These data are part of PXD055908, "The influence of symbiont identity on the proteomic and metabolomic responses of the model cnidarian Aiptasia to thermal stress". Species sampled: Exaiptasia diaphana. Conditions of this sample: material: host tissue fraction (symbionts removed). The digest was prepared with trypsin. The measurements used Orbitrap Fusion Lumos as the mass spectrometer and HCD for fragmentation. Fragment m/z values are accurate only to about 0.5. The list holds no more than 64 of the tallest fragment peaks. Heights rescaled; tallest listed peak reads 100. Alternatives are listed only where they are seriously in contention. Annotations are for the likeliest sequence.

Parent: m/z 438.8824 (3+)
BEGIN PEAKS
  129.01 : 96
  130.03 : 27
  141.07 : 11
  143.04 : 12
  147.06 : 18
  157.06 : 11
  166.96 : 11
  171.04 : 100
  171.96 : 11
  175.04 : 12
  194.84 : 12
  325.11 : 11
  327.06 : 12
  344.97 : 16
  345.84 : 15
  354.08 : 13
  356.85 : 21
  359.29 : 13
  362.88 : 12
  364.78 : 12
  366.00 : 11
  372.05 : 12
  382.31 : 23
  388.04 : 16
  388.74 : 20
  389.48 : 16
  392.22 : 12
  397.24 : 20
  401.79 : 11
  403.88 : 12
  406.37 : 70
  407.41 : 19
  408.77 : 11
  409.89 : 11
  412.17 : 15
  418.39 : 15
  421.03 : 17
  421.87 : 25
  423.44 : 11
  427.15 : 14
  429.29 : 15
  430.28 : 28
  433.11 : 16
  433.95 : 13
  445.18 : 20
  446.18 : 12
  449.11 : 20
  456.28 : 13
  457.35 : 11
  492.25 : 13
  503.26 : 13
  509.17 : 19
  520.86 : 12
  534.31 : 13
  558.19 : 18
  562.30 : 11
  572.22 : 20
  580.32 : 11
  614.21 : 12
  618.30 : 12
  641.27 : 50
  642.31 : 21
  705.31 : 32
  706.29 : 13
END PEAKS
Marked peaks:
mz,ion
147.06,y1 +K
503.26,y4 +DLK
618.30,y5 +D
403.88,y7²⁺ +ST
572.22,y10²⁺ +HEA
509.17,b4
406.37,b7²⁺ +STD
520.86,b9²⁺ +DL
129.01,y1-H2O
433.11,prec-H2O³⁺
Peptide: [+57.0215]-NHEASTDDLKK
Posterior probability: 80%
Close rivals: NH[+57.0215]EASTDDLKK 5%; something unlisted 15%
The fragments leave the site open.
Protein match: Uncharacterized protein (A0A913YB00); Position in protein: 618-628; Precursor neutral mass: 1313.625 Da